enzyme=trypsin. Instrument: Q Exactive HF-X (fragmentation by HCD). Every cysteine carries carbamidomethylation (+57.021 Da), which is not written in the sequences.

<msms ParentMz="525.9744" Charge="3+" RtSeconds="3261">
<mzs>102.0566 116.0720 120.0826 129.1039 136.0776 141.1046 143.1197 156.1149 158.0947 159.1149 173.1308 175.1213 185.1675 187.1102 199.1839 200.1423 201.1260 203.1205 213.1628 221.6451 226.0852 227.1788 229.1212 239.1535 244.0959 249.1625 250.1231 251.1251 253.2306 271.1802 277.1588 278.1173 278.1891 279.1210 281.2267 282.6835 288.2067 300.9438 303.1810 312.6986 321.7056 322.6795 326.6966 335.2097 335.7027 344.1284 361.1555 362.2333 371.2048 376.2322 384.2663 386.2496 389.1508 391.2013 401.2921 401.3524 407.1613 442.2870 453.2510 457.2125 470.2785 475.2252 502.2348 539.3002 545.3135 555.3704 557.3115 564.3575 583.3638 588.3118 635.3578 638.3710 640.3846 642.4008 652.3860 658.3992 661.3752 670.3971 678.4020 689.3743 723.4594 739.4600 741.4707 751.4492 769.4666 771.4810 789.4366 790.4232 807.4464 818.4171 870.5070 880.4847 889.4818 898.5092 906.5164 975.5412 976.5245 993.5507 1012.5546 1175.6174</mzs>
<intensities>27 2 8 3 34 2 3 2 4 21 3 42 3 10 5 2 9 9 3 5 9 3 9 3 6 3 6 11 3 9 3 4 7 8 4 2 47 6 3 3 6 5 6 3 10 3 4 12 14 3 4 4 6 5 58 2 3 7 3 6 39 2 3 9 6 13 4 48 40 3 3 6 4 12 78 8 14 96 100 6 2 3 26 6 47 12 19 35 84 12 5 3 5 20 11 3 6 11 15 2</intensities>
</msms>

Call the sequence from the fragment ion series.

With m/z 525.9744 and charge 3+, the precursor has a neutral mass of 1574.901 Da.

y ladder, starting at 19.018 for water plus a proton, read from the C-terminus:
y1 175.1213: +156.1035 = R
y2 288.2067: +113.0854 = L/I
y3 401.2921: +113.0854 = L/I
y4 564.3575: +163.0654 = Y
y5 678.4020: +114.0445 = N
y6 807.4464: +129.0444 = E
y7 906.5164: +99.0700 = V
y8 993.5507: +87.0343 = S
Remainder from the last y ion to MH+: 582.36 = residues not identified by this step

The b series is read from the N-terminus and starts from a proton (1.007):
b? 371.2048: +370.1975 = residues not identified by this step
b? 470.2785: +99.0737 = V
b? 583.3638: +113.0853 = L/I
b? 670.3971: +87.0333 = S
b? 769.4666: +99.0695 = V
b? 898.5092: +129.0426 = E
b? 1012.5546: +114.0454 = N
b? 1175.6174: +163.0628 = Y
From the last b ion to the whole peptide (MH+ - H2O): 382.28 = residues not identified by this step

That gives <370.1975>VLSVENYLLR; these steps do not settle the rest. Each L may be isoleucine.

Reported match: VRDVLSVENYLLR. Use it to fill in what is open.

370.1975 = VRD (calculated 370.196)
The peptide's calculated mass is 1574.878 Da.

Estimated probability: 0.99
Peaks accounted for: 102.0566 -> Imm-E | 120.0826 -> b2-NH3++ | 136.0776 -> Imm-Y | 158.0947 -> y1-NH3+ | 159.1149 -> internal SV-CO | 173.1308 -> internal LS-CO | 175.1213 -> y1+ | 185.1675 -> internal VL-CO | 187.1102 -> internal SV | 199.1839 -> internal LL-CO | 201.1260 -> internal LS | 213.1628 -> internal VL | 226.0852 -> internal EN-H2O | 227.1788 -> internal LL | 229.1212 -> internal VE | 239.1535 -> b2-NH3+ | 244.0959 -> internal EN | 249.1625 -> internal YL-CO | 250.1231 -> internal NY-CO | 271.1802 -> y2-NH3+ | 277.1588 -> internal YL | 278.1173 -> internal NY | 282.6835 -> y4++ | 288.2067 -> y2+ | 326.6966 -> b6-H2O++ | 335.7027 -> b6++ | 371.2048 -> b3+ | 376.2322 -> b7-H2O++ | 384.2663 -> y3-NH3+ | 389.1508 -> internal ENY-H2O | 391.2013 -> internal NYL | 401.2921 -> y3+ | 407.1613 -> internal ENY | 453.2510 -> b4-NH3+ | 470.2785 -> b4+ | 555.3704 -> a5+ | 564.3575 -> y4+ | 583.3638 -> b5+ | 588.3118 -> b10++ | 642.4008 -> a6+ | 652.3860 -> b6-H2O+ | 661.3752 -> y5-NH3+ | 670.3971 -> b6+ | 678.4020 -> y5+ | 741.4707 -> a7+ | 751.4492 -> b7-H2O+ | 769.4666 -> b7+ | 789.4366 -> y6-H2O+ | 790.4232 -> y6-NH3+ | 807.4464 -> y6+ | 889.4818 -> y7-NH3+ | 898.5092 -> b8+ | 906.5164 -> y7+ | 975.5412 -> y8-H2O+ | 976.5245 -> y8-NH3+ | 993.5507 -> y8+ | 1012.5546 -> b9+ | 1175.6174 -> b10+